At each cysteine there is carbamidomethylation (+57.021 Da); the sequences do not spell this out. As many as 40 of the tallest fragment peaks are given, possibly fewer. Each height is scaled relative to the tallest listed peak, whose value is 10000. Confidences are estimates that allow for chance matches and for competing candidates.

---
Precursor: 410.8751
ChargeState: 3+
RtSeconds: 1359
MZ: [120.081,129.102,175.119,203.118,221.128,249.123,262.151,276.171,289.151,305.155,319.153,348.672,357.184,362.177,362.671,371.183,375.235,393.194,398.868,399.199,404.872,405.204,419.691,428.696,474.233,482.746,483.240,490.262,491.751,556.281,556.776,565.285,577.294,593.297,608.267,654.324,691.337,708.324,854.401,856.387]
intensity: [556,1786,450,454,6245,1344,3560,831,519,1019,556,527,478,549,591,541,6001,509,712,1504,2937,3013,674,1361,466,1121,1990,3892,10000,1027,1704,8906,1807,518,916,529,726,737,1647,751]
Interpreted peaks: [(175.119, "y1 +R"), (262.151, "y2 +S"), (375.235, "y3 +L"), (490.262, "y4 +D"), (577.294, "y5 +S"), (289.151, "y5++"), (691.337, "y6 +N"), (854.401, "y7 +Y"), (491.751, "y8++ +K"), (565.285, "y9++ +F"), (249.123, "b2 +TF"), (654.324, "b5 +KYN"), (371.183, "b6++ +S"), (856.387, "b7 +D"), (428.696, "b7++"), (482.746, "y8-H2O++"), (483.240, "y8-NH3++"), (556.281, "y9-H2O++"), (556.776, "y9-NH3++"), (319.153, "b5-NH3++"), (362.177, "b6-H2O++"), (362.671, "b6-NH3++"), (419.691, "b7-H2O++"), (221.128, "a2"), (404.872, "parent-H2O+++"), (405.204, "parent-NH3+++"), (276.171, "int. FK"), (120.081, "immonium F")]
Call: TFKYNSDLSR - 99%
Mods: none
Theoretical neutral mass: 1229.6041 Da
Precursor mass error: -0.5 ppm
Bonds covered: 9 of 9
Measured neutral mass: 1229.603 Da
Stretches of unproven order: none

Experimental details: Sample conditions: run type: standard. These are HCD spectra. No biological sample was used; the peptides were synthesised.